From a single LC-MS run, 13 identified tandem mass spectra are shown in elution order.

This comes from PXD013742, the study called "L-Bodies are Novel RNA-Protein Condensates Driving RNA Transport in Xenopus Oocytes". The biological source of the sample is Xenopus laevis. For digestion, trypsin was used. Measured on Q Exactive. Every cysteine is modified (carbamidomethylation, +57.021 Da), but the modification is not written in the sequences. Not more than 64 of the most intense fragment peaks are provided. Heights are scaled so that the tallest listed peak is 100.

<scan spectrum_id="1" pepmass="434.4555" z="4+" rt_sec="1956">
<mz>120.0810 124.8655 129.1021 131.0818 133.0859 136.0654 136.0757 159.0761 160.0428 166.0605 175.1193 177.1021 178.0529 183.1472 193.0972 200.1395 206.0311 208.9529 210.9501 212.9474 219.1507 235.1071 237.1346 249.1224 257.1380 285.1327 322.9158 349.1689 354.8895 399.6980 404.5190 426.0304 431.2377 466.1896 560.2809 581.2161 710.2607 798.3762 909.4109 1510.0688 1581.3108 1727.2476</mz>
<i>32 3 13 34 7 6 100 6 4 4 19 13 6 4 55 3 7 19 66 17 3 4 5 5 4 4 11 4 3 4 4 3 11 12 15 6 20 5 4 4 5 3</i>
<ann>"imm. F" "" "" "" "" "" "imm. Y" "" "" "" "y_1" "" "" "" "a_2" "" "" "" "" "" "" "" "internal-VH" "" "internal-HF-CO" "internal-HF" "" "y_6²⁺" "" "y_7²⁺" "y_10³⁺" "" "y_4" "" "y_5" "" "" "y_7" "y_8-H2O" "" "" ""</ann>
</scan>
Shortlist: {"GYGFVHFETHEAANR": "90%"}

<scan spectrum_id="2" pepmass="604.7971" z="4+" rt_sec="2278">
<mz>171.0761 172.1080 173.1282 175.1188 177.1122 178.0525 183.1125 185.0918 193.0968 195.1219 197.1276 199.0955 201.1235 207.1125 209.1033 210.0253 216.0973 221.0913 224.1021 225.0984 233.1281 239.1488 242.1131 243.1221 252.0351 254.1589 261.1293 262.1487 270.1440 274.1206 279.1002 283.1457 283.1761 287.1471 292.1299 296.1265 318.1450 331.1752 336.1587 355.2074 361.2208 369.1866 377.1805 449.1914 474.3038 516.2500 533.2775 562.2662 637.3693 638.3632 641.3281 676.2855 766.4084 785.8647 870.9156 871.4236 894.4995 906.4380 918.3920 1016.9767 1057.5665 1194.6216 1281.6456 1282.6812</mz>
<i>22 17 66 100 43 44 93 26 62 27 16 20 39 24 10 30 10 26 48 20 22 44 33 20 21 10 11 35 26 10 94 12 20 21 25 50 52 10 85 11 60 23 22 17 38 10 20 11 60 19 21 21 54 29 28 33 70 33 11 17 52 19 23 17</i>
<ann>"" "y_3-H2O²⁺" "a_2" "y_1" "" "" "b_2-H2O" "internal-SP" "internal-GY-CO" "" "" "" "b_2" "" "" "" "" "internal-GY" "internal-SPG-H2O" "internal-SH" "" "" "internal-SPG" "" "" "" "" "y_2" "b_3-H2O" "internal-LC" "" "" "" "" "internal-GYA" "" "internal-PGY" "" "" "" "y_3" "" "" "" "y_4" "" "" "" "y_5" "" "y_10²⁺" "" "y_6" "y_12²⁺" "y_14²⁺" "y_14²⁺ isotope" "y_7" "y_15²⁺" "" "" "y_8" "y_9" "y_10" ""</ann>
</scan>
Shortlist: {"VTSPGYAGLCESHYKEYLVSR": "99%"}

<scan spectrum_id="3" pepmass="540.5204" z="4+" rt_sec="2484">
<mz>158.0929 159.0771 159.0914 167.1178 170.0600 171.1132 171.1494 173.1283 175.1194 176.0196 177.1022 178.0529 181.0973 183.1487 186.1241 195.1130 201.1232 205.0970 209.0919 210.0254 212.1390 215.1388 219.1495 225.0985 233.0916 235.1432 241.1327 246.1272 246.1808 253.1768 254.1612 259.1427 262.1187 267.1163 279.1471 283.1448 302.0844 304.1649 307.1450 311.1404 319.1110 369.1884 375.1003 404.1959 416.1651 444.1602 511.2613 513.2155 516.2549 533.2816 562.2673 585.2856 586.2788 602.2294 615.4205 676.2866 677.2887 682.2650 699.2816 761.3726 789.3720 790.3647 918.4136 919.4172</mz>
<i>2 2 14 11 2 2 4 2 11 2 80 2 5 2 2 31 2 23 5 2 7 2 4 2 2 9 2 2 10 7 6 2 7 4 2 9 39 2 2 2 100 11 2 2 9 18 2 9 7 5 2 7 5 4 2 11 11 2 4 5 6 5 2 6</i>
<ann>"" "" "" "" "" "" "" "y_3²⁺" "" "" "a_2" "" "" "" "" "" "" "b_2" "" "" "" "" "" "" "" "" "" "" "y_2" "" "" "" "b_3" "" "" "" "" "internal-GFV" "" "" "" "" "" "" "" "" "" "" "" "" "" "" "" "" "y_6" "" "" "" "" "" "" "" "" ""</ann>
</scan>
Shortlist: {"GFGFVYFNSHDSADKAAVVK": "90%"}

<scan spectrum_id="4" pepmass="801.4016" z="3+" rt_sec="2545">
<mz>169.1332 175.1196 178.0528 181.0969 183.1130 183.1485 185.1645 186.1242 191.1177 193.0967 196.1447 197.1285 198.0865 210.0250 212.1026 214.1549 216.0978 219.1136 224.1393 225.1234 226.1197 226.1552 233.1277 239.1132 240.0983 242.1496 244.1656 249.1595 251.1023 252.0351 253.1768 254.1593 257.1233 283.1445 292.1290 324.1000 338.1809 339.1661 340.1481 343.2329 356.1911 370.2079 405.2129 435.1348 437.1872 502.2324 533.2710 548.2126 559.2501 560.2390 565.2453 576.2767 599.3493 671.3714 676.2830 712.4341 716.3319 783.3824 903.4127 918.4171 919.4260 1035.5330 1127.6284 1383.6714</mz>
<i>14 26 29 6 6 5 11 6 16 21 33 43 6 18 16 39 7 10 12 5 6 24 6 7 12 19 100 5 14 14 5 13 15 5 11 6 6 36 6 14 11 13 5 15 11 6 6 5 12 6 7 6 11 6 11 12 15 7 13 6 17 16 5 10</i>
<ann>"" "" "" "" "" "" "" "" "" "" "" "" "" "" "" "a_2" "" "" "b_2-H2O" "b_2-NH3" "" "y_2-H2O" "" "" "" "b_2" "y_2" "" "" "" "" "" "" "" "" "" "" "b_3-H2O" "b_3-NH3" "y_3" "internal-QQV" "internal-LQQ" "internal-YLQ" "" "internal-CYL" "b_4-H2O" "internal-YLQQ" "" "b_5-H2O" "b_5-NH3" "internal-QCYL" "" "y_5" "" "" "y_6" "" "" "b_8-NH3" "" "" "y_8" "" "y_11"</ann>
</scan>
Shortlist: {"QIDYGKNTVGYQCYLQQVPK": "90%"}

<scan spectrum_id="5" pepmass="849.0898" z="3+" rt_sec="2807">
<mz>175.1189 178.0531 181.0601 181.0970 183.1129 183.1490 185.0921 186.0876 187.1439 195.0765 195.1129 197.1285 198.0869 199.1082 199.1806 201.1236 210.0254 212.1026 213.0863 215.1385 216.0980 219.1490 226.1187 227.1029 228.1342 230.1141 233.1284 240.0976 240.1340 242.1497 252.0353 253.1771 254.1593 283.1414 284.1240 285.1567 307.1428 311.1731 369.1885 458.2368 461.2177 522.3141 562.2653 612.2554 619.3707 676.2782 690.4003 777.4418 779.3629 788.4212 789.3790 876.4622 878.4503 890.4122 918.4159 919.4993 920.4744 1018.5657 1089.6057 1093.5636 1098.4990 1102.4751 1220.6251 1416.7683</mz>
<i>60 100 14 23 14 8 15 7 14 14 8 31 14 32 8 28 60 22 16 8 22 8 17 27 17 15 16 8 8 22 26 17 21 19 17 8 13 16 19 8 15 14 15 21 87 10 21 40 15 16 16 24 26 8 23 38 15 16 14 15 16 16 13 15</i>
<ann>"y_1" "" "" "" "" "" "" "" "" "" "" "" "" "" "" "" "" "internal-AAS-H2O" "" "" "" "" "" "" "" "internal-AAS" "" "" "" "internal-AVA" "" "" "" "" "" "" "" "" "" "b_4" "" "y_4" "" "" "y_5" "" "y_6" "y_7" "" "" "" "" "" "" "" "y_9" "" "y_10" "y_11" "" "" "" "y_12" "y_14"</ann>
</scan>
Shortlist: {"VAWTEGNGGQEPVMAVAASAPPLHR": "90%"}

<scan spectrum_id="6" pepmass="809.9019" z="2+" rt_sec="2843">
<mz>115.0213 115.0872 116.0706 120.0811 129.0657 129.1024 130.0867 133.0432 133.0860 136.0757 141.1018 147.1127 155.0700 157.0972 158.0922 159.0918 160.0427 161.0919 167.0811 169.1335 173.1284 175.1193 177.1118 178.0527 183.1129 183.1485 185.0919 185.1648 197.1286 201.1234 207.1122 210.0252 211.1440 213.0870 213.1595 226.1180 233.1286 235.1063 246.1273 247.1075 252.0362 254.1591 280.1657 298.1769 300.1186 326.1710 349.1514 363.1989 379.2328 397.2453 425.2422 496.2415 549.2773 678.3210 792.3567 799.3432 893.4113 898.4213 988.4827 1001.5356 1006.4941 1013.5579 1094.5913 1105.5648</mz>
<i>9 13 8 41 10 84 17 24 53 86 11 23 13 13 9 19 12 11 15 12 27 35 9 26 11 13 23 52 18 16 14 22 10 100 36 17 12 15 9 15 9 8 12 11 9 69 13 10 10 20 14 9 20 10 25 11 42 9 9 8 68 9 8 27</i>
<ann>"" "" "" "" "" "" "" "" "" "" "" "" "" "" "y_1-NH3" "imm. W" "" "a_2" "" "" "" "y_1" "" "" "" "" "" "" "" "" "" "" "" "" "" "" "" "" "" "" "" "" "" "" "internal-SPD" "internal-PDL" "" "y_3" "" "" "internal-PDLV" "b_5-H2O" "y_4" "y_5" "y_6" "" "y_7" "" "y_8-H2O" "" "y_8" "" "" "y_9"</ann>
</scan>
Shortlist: {"TSPDLVLTNEWTSR": "90%"}

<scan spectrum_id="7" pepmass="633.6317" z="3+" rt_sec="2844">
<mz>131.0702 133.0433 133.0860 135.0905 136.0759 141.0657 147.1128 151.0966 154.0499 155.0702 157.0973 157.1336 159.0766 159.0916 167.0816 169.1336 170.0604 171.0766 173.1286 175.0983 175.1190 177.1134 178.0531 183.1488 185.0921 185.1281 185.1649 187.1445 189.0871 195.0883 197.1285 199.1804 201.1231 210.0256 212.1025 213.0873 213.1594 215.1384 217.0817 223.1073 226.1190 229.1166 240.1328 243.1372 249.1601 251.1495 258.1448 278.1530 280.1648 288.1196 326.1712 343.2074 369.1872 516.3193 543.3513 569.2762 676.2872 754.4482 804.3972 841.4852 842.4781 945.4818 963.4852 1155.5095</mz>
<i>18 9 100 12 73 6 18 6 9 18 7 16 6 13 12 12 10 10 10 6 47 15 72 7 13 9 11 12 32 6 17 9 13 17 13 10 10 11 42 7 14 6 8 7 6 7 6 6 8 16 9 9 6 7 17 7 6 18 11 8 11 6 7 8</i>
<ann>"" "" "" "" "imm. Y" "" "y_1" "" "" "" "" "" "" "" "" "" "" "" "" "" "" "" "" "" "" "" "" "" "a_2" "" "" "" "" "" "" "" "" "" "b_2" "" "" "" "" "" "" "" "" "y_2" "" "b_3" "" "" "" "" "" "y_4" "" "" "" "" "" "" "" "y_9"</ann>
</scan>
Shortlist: {"SEALETLGFMNHYQMK": "90%"}

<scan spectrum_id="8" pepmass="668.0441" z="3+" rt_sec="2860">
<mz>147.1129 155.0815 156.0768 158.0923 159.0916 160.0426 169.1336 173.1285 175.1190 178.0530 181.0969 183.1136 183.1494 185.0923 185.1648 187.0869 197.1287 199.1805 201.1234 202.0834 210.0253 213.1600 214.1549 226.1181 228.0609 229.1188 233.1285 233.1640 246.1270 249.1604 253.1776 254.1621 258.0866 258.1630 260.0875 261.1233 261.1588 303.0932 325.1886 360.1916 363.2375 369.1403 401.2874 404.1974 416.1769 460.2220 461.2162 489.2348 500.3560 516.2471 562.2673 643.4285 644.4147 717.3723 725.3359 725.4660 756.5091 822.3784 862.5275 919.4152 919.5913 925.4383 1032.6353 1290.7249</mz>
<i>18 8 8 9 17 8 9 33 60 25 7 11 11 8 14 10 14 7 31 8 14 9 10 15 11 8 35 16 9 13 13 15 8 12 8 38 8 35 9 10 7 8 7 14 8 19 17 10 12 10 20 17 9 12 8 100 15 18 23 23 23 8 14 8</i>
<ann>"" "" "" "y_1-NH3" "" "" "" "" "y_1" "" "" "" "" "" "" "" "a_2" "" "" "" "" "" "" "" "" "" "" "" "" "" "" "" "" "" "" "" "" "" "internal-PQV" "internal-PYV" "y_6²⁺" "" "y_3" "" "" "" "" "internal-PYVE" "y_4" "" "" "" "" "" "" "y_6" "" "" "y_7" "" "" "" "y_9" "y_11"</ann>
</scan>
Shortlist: {"(-17.03)-QLKPYVEEGLHPQVIIR": "90%"}

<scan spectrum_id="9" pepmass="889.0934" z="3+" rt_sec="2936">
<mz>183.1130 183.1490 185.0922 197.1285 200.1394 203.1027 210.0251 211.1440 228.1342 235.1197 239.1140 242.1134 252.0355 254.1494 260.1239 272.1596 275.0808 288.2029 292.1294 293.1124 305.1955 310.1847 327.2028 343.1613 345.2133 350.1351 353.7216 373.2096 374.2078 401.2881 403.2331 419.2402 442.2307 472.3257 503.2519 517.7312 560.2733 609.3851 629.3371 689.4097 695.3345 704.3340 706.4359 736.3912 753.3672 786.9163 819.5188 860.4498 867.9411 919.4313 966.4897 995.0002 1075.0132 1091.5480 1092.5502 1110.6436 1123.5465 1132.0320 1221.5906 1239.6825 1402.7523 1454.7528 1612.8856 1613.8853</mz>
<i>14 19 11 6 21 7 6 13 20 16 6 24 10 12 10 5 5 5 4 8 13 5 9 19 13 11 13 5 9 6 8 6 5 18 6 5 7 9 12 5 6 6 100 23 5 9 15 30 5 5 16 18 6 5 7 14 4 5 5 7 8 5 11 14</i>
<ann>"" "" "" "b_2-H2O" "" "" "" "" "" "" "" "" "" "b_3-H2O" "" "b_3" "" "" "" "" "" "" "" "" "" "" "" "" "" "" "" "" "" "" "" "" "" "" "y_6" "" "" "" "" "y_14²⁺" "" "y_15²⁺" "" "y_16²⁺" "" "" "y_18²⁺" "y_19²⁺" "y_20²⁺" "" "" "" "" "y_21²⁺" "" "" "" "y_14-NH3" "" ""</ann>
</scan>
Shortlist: {"LTGMNCGPDFTPSFANLGRPSVGNR": "90%"}

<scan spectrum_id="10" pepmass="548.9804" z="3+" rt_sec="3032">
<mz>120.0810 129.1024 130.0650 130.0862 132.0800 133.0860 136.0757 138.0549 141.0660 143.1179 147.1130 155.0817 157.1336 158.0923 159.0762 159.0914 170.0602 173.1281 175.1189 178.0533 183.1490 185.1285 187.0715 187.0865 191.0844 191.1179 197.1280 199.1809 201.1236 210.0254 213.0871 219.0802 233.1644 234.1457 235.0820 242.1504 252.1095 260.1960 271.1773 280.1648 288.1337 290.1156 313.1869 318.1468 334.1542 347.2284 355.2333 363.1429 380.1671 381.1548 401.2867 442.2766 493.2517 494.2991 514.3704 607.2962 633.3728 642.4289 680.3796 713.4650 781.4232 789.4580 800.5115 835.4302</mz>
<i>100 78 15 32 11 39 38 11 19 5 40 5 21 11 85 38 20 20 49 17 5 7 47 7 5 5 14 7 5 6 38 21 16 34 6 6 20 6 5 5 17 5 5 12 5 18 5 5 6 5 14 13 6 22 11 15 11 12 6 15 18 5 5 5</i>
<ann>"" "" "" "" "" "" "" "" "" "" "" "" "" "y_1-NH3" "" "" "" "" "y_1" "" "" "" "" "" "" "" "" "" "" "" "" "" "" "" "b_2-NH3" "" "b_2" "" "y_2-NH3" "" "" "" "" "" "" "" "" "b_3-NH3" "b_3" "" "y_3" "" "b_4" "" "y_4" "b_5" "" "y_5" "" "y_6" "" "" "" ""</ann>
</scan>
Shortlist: {"NHQINPDLAQLLLR": "99%"}

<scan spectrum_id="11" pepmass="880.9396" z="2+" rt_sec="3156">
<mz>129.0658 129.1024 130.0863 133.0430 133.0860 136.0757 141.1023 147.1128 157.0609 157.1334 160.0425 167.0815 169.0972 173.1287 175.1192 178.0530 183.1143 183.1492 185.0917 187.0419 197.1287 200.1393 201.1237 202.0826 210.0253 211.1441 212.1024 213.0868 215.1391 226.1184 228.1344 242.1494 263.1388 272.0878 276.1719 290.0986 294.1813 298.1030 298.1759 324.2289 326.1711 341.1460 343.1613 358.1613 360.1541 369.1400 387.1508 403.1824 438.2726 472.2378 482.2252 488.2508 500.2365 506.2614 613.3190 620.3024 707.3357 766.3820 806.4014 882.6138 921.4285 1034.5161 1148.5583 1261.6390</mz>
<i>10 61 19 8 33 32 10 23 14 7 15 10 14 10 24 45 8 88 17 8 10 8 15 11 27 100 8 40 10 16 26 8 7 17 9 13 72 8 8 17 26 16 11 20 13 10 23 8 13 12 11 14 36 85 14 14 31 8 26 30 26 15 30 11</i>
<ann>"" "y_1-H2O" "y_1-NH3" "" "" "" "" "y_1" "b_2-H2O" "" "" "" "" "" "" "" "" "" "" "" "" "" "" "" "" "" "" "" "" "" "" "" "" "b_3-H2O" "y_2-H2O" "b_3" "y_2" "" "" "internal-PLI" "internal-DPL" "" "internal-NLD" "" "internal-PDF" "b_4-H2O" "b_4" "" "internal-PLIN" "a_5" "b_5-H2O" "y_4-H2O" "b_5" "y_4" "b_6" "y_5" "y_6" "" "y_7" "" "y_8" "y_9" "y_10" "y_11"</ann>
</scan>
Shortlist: {"SSDPLINLDVSNPDFK": "99%"}

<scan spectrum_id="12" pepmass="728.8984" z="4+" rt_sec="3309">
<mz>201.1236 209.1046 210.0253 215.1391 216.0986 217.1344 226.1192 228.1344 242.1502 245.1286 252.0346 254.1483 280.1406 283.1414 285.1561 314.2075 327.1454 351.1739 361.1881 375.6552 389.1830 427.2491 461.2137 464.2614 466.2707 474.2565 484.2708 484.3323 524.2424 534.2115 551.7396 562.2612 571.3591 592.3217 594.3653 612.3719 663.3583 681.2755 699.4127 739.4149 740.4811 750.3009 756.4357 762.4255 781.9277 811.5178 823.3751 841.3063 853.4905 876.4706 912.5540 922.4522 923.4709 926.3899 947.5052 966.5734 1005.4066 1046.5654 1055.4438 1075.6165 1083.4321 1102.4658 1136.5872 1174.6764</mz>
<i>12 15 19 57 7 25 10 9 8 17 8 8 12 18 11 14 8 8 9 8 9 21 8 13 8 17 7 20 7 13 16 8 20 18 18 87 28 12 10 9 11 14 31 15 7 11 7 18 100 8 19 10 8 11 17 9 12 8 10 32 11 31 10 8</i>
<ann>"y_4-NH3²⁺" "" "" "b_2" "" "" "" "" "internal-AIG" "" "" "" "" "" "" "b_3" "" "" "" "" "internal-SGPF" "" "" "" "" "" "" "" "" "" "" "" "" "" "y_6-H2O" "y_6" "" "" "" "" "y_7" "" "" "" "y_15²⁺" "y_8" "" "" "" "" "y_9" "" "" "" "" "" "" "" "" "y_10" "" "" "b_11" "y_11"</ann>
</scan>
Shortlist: {"TLVAIGTHDLDTISGPFVYTAKPPASIK": "90%"}

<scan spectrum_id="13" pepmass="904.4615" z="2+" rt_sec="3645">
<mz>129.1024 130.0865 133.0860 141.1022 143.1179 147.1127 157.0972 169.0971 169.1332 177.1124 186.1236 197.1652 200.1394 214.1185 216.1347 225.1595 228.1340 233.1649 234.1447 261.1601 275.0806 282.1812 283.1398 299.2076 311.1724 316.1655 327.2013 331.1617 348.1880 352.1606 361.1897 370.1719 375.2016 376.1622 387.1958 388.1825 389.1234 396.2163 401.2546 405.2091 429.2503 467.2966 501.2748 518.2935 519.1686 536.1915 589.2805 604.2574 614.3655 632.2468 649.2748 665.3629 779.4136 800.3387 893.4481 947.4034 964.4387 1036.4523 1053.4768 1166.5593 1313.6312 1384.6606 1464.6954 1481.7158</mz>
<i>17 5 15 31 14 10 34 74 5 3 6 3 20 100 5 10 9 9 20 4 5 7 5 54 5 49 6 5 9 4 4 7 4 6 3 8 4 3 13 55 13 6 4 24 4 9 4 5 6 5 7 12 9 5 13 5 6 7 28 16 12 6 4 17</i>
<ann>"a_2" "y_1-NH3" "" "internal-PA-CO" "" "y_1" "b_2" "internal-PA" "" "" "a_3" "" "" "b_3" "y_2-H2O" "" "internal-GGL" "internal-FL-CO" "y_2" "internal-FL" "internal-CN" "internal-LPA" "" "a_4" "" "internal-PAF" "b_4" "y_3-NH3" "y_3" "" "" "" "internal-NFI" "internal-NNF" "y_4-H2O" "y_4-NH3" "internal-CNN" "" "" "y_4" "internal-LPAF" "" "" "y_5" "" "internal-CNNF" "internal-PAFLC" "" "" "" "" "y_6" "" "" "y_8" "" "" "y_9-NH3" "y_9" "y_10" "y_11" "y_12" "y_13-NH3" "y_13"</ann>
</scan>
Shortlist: {"VGGLPAFLCNNFIGNSK": "99%"}